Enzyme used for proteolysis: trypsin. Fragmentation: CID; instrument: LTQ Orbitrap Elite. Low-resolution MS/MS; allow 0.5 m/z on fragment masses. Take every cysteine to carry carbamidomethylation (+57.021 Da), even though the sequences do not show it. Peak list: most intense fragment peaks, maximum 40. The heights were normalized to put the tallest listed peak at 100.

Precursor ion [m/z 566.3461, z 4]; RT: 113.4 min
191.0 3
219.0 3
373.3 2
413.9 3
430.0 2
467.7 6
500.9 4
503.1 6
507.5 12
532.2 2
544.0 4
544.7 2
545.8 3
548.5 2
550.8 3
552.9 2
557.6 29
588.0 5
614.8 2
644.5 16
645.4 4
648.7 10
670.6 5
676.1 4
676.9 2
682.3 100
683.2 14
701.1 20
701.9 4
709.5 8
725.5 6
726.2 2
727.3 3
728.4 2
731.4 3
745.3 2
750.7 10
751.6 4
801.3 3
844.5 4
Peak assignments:
y10²⁺: 588.0
y11²⁺ +L: 644.5
y12²⁺ +L: 701.1
y13²⁺ +V: 750.7
y14²⁺ +T: 801.3
y17³⁺ +TQL: 648.7
y18³⁺ +T: 682.3
b2 +AF: 219.0
b5-NH3: 532.2
b8-H2O: 844.5
Peptide: AFTTQLTVLLM[+15.9949]LVAKLSRLK - high, 99%
Elemental formula: C104H184N26O27S
Explained intensity: 54%
Observed mass: 2261.355 Da
Order taken from the database: A1-F2, T4-L6, M11-K20